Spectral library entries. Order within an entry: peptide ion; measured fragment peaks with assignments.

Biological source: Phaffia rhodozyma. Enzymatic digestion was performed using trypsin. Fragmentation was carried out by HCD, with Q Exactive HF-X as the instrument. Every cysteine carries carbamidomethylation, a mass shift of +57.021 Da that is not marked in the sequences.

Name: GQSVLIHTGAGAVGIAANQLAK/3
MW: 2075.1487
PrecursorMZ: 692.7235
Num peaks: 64
110.071 13 Imm-H
120.081 17
129.102 76 y1-H2O
136.076 23
143.118 25
147.113 18 y1
169.061 27 b2-NH3
169.133 16
171.113 11
175.119 15
184.073 20
186.087 41 b2
186.124 23
187.144 12
199.180 77
217.134 28
218.150 14 y2
226.119 19
227.175 26
242.150 13 GIA internal
243.109 10
244.129 20
245.129 21
249.160 15
255.109 14 b3-H2O
258.145 40
273.119 12 b3
331.234 13 y3
371.228 21
408.190 13
496.251 29
508.763 17
509.266 28
518.239 52
573.337 20 y5
609.337 29
644.373 59 y6
655.010 13
704.372 11
715.409 100 y7
738.324 24
772.399 36
803.908 27
828.494 20 y8
833.415 19
867.955 16
885.515 91 y9
901.387 34
907.498 11
919.009 29
919.472 15
920.467 16
922.478 11
923.482 13
925.468 44
947.500 11 b10-NH3
980.518 11
982.016 13
984.586 11 y10
1014.465 16
1016.520 88
1017.523 95
1092.580 31 b12
1248.668 23 b14
Probability correct: 0.99

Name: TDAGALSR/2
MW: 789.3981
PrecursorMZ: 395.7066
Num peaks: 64
110.072 23
115.050 7
115.087 6
120.081 8
129.066 17 AG internal
129.102 31
130.086 16
136.076 59
141.102 6
144.066 4
145.061 6
145.097 11
147.113 18
155.082 4
158.092 5 y1-NH3
159.076 10
169.134 5
171.076 33
172.108 6
173.055 7
175.108 4
175.119 35 y1
187.144 5
189.087 42 a2
199.071 5 b2-H2O
200.104 4 AGA internal
217.082 65 b2
221.092 5
221.129 8
221.961 8
223.108 29
234.145 5
239.971 9
245.124 5 y2-NH3
251.150 5
262.151 11 y2
270.108 7 b3-H2O
270.156 31
278.024 8
283.140 5
288.204 6
289.161 8
297.155 7
332.229 5
357.249 6
358.203 6
375.235 19 y3
402.246 18
408.208 8
411.246 9
446.272 14 y4
498.778 6
503.293 66 y5
507.783 18
536.291 9
539.304 22
554.292 5
563.285 5
571.271 7
574.331 100 y6
628.293 22
671.343 5 y7-H2O
675.397 7
689.356 27 y7
Probability correct: 0.99

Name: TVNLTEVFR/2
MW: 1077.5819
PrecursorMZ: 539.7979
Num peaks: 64
110.071 20
120.081 40 Imm-F
129.102 15
130.065 5
130.086 8
136.076 11
147.113 12
149.045 6
159.092 9
167.055 26
169.052 9
171.113 8
172.116 9
173.128 100 a2
175.119 14 y1
184.073 9
187.144 12
191.118 14
199.180 22
200.139 15
201.123 21 b2
215.139 7
216.673 8
217.137 35
219.113 18
223.063 5
228.134 6
235.108 5
239.095 8
245.131 5
283.049 6
299.061 34
300.062 45
301.058 68
303.055 15
315.165 12 b3
346.974 7
347.973 8
360.158 7
361.025 9
392.159 8
399.238 5
417.034 13
418.034 26
419.030 16
421.255 7 y3
460.251 7
489.758 8
507.103 6
550.299 10 y4
566.311 7
573.334 8
651.346 29 y5
675.426 7
720.405 10
745.465 11
764.430 13 y6
794.415 5
835.432 33
859.549 6
861.447 10 y7-NH3
878.472 65 y7
881.452 15
1047.562 6
Probability correct: 0.99

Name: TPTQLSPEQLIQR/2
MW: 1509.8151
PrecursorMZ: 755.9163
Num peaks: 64
119.082 5
120.081 5
129.102 6
136.076 7
160.035 4
171.113 20 a2
175.119 19 y1
185.092 5 SP internal
185.165 13
187.144 4
199.108 30 b2
212.103 5 TQ-H2O internal
213.086 9
225.552 4
230.113 20 TQ internal
238.118 5
242.150 7 QL internal
282.145 8 b3-H2O
300.155 8 b3
303.177 13 y2
309.156 9 PTQ-H2O internal
317.182 7
318.112 6
325.187 4 TQL-H2O internal
327.166 15 PTQ internal
343.197 6 TQL internal
353.146 4
371.157 5
384.188 5
397.220 7
400.218 5 a4
410.203 11 b4-H2O
414.245 14
416.262 7 y3
428.214 33 b4
440.250 10 PTQL internal
442.254 5 y7++
513.304 10 a5
523.288 9 b5-H2O
529.349 4 y4
538.292 6
541.298 14 b5
592.310 5
610.321 8 b6-H2O
628.330 8 b6
649.323 11
651.345 8
657.404 9 y5
705.389 8 y12++
705.888 9 y12++ iso1
746.907 11 prec-H2O++
814.405 11
883.499 97 y7
901.806 4
927.492 4
970.531 100 y8
1074.573 8
1075.575 18
1083.615 56 y9
1085.558 5
1194.649 6 y10-NH3
1211.671 16 y10
1297.636 4
1312.723 18 y11
Probability correct: 0.99